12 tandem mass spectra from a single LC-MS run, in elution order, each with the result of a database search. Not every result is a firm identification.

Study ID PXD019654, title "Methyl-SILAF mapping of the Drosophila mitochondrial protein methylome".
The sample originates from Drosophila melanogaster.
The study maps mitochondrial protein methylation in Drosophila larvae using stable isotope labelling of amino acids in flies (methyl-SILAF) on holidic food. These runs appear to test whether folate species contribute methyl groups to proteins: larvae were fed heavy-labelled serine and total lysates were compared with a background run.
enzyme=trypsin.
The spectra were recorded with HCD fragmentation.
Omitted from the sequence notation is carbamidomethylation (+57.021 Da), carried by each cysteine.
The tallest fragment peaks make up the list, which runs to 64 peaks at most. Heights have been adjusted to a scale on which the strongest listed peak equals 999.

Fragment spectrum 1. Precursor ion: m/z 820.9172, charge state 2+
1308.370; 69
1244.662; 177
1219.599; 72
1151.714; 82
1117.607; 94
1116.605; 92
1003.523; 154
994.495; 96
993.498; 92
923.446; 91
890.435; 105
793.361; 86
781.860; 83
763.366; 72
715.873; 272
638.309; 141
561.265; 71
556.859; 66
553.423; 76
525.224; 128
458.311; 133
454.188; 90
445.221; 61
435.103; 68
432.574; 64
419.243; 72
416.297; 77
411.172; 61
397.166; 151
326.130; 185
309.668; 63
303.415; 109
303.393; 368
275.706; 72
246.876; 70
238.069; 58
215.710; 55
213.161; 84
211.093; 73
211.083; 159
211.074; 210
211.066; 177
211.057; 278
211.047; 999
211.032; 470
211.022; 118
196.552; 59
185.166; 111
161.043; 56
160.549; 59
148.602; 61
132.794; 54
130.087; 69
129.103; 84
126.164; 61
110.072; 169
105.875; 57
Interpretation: MGHAGAIISGGKGGANDK
Confidence: 0.90
Formula: C67H113N23O23S
Bond coverage: 7 of 17
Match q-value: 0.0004
Protein: Succinate--CoA ligase [ADP/GDP-forming] subunit alpha, mitochondrial (Scsalpha1, Q94522)
Taxon: Drosophila melanogaster
Observed mass: 1639.820 Da
Residues whose order the peaks leave open: M1-H3, S9-K12, G13-K18
Assigned peaks:
561.265 y6
890.435 y10
1003.523 y11
1116.605 y12
1244.662 y14
326.130 b3
397.166 b4
454.188 b5
525.224 b6
638.309 b7
129.103 y1-H2O
130.087 y1-NH3
110.072 imm(H)
1117.607 y12 iso1

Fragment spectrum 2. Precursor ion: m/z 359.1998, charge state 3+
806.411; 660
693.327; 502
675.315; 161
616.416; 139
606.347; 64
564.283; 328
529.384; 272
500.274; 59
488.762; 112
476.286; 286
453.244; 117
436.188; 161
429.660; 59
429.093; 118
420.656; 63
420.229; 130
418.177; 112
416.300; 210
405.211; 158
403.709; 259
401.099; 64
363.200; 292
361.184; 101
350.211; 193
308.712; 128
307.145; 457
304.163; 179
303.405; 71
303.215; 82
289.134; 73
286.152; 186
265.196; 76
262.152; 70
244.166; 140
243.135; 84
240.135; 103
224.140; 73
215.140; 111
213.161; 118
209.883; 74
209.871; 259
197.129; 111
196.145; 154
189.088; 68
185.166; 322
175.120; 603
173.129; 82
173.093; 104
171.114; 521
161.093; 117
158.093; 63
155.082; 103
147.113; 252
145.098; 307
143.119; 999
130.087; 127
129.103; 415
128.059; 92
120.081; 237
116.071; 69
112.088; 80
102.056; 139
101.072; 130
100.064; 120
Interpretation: VAVLEKECK
Confidence: 0.99
Formula: C46H82N12O15S
Bond coverage: 8 of 8
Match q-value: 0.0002
Protein: L-2-hydroxyglutarate dehydrogenase, mitochondrial (L2HGDH, Q9VJ28)
Taxon: Drosophila melanogaster
Observed mass: 1074.578 Da
Residues whose order the peaks leave open: none
Assigned peaks:
147.113 y1
307.145 y2
436.188 y3
564.283 y4
693.327 y5
806.411 y6
403.709 y6++
453.244 y7++
488.762 y8++
171.114 b2
129.103 y1-H2O
130.087 y1-NH3
289.134 y2-H2O
418.177 y3-H2O
675.315 y5-H2O
143.119 a2
500.274 internal-LEKE
102.056 imm(E)

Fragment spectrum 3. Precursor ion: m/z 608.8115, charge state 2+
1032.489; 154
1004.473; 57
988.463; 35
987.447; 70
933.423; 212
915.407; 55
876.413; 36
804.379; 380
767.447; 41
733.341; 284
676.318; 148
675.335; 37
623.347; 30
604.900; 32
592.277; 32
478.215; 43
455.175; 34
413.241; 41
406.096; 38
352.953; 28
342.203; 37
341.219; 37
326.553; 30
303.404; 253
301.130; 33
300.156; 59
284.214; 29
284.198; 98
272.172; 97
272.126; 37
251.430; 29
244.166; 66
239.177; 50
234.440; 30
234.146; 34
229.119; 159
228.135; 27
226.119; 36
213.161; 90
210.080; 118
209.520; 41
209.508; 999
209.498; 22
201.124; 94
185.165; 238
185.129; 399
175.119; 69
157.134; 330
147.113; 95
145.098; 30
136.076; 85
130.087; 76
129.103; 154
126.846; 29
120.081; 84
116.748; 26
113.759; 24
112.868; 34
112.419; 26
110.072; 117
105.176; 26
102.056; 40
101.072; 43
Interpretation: ALVEAGPTDESK
Confidence: 0.99
Formula: C51H85N13O21
Bond coverage: 8 of 11
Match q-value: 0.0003
Protein: 3-hydroxyisobutyryl-CoA hydrolase, mitochondrial (Hibch, Q86BP1)
Taxon: Drosophila melanogaster
Observed mass: 1215.608 Da
Residues whose order the peaks leave open: A1-L2, P7-T8, D9-E10
Assigned peaks:
147.113 y1
234.146 y2
478.215 y4
676.318 y6
733.341 y7
804.379 y8
933.423 y9
1032.489 y10
185.129 b2
284.198 b3
413.241 b4
129.103 y1-H2O
130.087 y1-NH3
915.407 y9-H2O
157.134 a2
226.119 internal-AGP
300.156 internal-VEA
342.203 internal-LVE
102.056 imm(E)

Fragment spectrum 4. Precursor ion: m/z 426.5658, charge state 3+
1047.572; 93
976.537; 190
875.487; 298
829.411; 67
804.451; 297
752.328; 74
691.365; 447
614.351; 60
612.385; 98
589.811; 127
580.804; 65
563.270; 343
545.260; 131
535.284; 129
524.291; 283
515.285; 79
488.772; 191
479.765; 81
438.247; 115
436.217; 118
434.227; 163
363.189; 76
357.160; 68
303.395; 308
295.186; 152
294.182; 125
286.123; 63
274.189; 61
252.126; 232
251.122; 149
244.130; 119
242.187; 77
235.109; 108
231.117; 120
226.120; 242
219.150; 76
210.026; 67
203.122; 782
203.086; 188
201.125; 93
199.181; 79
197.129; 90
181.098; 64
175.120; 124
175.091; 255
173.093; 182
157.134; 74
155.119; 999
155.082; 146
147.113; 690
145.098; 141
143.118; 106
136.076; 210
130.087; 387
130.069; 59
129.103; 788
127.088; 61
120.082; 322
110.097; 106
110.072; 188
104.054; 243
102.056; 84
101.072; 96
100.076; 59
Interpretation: VMATALKEASEK
Confidence: 0.99
Formula: C54H96N14O19S
Bond coverage: 10 of 11
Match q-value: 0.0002
Protein: ATP synthase subunit O, mitochondrial (ATPsynO, Q24439)
Taxon: Drosophila melanogaster
Observed mass: 1276.676 Da
Residues whose order the peaks leave open: S10-E11
Assigned peaks:
147.113 y1
363.189 y3
434.227 y4
563.270 y5
691.365 y6
804.451 y7
875.487 y8
438.247 y8++
976.537 y9
488.772 y9++
1047.572 y10
524.291 y10++
589.811 y11++
231.117 b2
129.103 y1-H2O
130.087 y1-NH3
130.069 y2-NH3++
173.093 y3-H2O++
545.260 y5-H2O
479.765 y9-H2O++
515.285 y10-H2O++
580.804 y11-H2O++
203.122 a2
175.091 internal-MA-CO
203.086 internal-MA
226.120 internal-ATA-H2O
242.187 internal-LK
244.130 internal-ATA
102.056 imm(E)
104.054 imm(M)

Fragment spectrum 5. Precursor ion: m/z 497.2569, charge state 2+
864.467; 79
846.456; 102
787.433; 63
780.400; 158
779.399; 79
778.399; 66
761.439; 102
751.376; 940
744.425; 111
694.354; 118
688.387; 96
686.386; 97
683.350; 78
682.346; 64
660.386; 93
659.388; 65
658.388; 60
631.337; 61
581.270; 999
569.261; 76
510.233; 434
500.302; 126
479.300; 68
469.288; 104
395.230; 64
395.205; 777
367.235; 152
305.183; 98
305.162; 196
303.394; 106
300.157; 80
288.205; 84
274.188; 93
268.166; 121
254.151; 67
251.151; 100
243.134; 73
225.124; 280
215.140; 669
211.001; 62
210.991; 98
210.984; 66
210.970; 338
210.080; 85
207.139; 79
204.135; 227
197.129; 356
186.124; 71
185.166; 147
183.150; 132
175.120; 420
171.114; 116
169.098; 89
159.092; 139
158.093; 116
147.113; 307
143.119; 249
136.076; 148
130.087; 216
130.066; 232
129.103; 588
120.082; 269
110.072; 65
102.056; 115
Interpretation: ELGLADGYR
Confidence: 0.99
Formula: C43H68N12O15
Bond coverage: 7 of 8
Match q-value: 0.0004
Protein: Histidine triad nucleotide binding protein 1, isoform A (HINT1, Q8STA5)
Taxon: Drosophila melanogaster
Observed mass: 992.499 Da
Residues whose order the peaks leave open: G7-Y8
Assigned peaks:
175.120 y1
395.205 y3
510.233 y4
581.270 y5
694.354 y6
751.376 y7
864.467 y8
243.134 b2
300.157 b3
158.093 y1-NH3
846.456 y8-H2O
225.124 b2-H2O
395.230 b4-H2O
102.056 a1
215.140 a2
143.119 internal-LG-CO
171.114 internal-LG
136.076 imm(Y)
Probable second peptide in the scan: RMLVWTGK, charge 2, m/z 495.78; its peaks: y1 147.113, y2 204.135, y3 305.183, b4 500.302, b5 686.386, b6 787.433

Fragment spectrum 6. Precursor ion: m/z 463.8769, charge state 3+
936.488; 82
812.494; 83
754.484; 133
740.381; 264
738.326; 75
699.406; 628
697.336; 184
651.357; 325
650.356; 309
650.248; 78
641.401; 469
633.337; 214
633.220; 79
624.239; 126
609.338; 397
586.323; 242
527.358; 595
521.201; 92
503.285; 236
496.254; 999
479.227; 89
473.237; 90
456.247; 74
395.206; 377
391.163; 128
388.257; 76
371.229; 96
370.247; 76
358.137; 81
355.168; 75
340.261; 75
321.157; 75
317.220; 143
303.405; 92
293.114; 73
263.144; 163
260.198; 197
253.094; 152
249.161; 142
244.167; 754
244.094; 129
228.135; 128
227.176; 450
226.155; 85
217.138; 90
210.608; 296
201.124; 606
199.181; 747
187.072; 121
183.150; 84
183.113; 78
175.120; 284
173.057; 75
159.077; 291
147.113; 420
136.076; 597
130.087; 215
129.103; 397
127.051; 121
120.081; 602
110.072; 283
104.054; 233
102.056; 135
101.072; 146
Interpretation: DAGNYEMITGYR
Confidence: 0.99
Formula: C59H88N16O21S
Bond coverage: 9 of 11
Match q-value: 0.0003
Protein: Glutamate dehydrogenase, mitochondrial (Gdh, P54385)
Taxon: Drosophila melanogaster
Observed mass: 1388.609 Da
Residues whose order the peaks leave open: D1-A2, G10-Y11
Assigned peaks:
175.120 y1
395.206 y3
496.254 y4
609.338 y5
740.381 y6
187.072 b2
244.094 b3
358.137 b4
521.201 b5
650.248 b6
321.157 y2-NH3
479.227 y4-NH3
633.220 b6-NH3
159.077 a2
102.056 imm(E)
104.054 imm(M)
136.076 imm(Y)
Probable second peptide in the scan: LLILNDPK, charge 2, m/z 463.29; its peaks: y1 147.113, b2 227.176, y2 244.167, b3 340.261, y4 473.237, y5 586.323, y6 699.406, y7 812.494

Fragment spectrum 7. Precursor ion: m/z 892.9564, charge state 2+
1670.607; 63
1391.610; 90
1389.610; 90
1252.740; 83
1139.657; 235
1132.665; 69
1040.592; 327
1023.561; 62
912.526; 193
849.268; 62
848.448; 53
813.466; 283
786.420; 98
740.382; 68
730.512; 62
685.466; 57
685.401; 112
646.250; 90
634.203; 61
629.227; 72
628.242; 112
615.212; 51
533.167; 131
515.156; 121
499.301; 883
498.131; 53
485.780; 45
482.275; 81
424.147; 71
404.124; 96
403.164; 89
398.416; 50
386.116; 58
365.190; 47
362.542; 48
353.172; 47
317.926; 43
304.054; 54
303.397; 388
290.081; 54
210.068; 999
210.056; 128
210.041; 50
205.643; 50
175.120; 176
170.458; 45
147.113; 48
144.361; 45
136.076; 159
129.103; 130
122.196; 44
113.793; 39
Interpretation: ENCEIVQVQSVPINR
Confidence: 0.99
Formula: C74H125N23O26S
Bond coverage: 9 of 14
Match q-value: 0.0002
Observed mass: 1783.898 Da
Residues whose order the peaks leave open: E1-C3, S10-V11, P12-N14
Assigned peaks:
175.120 y1
499.301 y4
685.401 y6
813.466 y7
912.526 y8
1040.592 y9
1139.657 y10
1252.740 y11
404.124 b3
533.167 b4
646.250 b5
482.275 y4-NH3
1023.561 y9-NH3
386.116 b3-H2O
515.156 b4-H2O
628.242 b5-H2O
629.227 b5-NH3
290.081 internal-CE
403.164 internal-CEI

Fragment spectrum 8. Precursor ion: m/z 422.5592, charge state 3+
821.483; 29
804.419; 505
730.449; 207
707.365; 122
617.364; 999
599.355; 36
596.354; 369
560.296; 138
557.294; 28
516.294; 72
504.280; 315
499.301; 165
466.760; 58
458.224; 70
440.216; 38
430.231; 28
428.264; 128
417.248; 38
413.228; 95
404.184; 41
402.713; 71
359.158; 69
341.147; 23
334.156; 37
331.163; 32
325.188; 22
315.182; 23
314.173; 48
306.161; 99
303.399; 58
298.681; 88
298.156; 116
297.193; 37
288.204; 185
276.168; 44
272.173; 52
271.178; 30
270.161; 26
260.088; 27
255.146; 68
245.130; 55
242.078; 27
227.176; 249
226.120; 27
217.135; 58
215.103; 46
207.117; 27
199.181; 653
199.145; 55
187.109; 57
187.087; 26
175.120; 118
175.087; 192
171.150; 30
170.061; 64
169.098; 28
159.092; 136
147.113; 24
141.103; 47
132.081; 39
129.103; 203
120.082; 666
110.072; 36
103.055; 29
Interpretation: FWKPFFHTR
Confidence: 0.99
Formula: C65H84N16O11
Bond coverage: 7 of 8
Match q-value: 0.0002
Protein: SAM50-like protein CG7639 (CG7639, Q9V784)
Taxon: Drosophila melanogaster
Observed mass: 1264.656 Da
Residues whose order the peaks leave open: F1-W2
Assigned peaks:
175.120 y1
276.168 y2
413.228 y3
207.117 y3++
560.296 y4
707.365 y5
804.419 y6
402.713 y6++
466.760 y7++
334.156 b2
306.161 a2
110.072 imm(H)
120.082 imm(F)
159.092 imm(W)
Probable second peptide in the scan: GSDVVVIPAGVPR, charge 3, m/z 422.58; its peaks: b3 260.088, y2 272.173, b4 359.158, y4 428.264, b5 458.224, y5 499.301, b6 557.294, y6 596.354

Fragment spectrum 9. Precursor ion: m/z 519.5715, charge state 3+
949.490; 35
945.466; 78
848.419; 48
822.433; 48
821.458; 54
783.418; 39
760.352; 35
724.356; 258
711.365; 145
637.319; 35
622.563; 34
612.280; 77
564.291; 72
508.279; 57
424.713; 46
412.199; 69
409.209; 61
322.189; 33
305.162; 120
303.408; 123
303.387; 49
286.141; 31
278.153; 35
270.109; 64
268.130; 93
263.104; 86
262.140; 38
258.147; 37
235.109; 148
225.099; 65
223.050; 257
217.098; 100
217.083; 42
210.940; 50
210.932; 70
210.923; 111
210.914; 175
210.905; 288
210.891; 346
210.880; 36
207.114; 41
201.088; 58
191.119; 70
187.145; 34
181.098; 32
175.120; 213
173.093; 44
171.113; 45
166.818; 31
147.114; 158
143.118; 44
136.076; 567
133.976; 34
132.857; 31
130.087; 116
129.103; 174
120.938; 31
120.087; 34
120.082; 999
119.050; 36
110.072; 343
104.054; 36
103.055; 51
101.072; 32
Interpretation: FDFDSPHFNQFR
Confidence: 0.99
Formula: C73H93N19O20
Bond coverage: 7 of 11
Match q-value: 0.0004
Protein: carboxylesterase (alpha-Est2, Q961N0)
Taxon: Drosophila melanogaster
Observed mass: 1555.693 Da
Residues whose order the peaks leave open: F1-D2, F3-S5, N9-Q10
Assigned peaks:
175.120 y1
322.189 y2
564.291 y4
711.365 y5
848.419 y6
424.713 y6++
945.466 y7
263.104 b2
305.162 y2-NH3
235.109 a2
101.072 imm(Q)
110.072 imm(H)
120.082 imm(F)

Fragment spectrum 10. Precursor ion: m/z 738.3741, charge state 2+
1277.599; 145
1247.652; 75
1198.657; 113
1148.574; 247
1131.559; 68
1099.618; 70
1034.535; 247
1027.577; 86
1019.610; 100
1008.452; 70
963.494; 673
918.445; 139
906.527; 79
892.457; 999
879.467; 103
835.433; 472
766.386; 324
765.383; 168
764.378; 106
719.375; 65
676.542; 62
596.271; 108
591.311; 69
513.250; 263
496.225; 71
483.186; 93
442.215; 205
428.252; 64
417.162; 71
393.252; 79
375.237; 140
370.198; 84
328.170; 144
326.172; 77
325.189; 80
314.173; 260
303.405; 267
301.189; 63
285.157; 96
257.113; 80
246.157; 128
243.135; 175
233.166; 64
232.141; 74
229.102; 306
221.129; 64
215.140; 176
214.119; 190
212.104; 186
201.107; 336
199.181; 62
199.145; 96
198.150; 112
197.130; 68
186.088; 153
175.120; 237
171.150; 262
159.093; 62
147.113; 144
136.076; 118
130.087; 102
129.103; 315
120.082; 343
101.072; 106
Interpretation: VVDMIDVEDIAEK
Confidence: 0.90
Formula: C63H106N14O24S
Bond coverage: 4 of 12
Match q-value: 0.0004
Protein: CDGSH iron-sulfur domain protein (Cisd, Q9VAM6)
Taxon: Drosophila melanogaster
Observed mass: 1474.734 Da
Residues whose order the peaks leave open: M4-I5, D6-E12
Assigned peaks:
147.113 y1
918.445 y8
1277.599 y11
199.145 b2
314.173 b3
129.103 y1-H2O
130.087 y1-NH3
171.150 a2

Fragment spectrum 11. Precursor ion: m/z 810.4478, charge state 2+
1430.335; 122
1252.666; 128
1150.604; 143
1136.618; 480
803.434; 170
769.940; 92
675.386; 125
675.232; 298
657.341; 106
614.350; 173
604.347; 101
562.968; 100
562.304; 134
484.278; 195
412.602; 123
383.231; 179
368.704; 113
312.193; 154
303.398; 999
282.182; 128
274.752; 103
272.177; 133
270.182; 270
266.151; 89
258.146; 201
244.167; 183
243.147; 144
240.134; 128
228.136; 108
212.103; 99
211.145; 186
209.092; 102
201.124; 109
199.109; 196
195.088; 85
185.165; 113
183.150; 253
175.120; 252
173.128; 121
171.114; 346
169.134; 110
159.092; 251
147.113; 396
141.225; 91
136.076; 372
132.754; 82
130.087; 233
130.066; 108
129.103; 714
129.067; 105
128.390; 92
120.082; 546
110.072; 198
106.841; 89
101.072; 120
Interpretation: TPLATPHVLDIWEK
Confidence: 0.90
Formula: C76H118N18O21
Bond coverage: 6 of 13
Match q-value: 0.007
Observed mass: 1618.881 Da
Residues whose order the peaks leave open: T1-P2, P6-V8, L9-E13
Assigned peaks:
147.113 y1
803.434 y6
1136.618 y9
199.109 b2
312.193 b3
383.231 b4
484.278 b5
129.103 y1-H2O
130.087 y1-NH3
258.146 y2-H2O
171.114 a2
282.182 internal-PLA
562.304 internal-PHVLD
675.386 internal-PHVLDI
110.072 imm(H)
159.092 imm(W)

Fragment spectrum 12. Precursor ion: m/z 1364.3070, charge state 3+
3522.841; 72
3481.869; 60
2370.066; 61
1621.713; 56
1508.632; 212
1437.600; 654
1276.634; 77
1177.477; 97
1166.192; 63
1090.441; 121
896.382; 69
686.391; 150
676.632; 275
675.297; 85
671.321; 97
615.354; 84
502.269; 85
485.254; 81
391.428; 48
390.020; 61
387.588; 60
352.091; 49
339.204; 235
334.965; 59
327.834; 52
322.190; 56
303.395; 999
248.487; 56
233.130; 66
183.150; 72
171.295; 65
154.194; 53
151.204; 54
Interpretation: LTDSGAMGYSVIVSATASDAAPLQYLAPYSGCAMGEYFR
Confidence: 0.60
Observed mass: 4089.899 Da
Assigned peaks:
322.190 y2
485.254 y3
671.321 y5
1090.441 y9
1177.477 y10
1437.600 y12
1508.632 y13
1621.713 y14
896.382 b9
1276.634 b13-H2O
339.204 internal-PLQ
502.269 internal-PLQY
615.354 internal-PLQYL
686.391 internal-PLQYLA